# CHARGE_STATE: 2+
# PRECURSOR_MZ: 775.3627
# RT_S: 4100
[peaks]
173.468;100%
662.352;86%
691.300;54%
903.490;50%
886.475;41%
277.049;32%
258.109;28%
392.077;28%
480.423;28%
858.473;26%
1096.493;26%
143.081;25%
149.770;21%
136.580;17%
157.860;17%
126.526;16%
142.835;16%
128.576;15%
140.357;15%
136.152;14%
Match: AADC(cm)DLQITNAQTK 0.90
Matched intensity: 39%
Backbone bonds with an ion: 4 of 13
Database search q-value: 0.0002
From protein: E3 ubiquitin-protein ligase RBBP6 (RBBP6, Q7Z6E9)
Residues whose order the peaks leave open: C4-L6, Q7-I8, T9-K14
Labelled peaks: 143.08 -> b2, 258.11 -> b3, 392.08 -> int DC(cm)D, 662.35 -> y6, 886.48 -> y8-NH3, 903.49 -> y8

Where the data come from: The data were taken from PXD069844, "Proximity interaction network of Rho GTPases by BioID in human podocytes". The origin of the sample is Homo sapiens. Experimental condition: material: immortalized podocytes, streptavidin pulldown. The protease here was trypsin. The instrument was Orbitrap Fusion.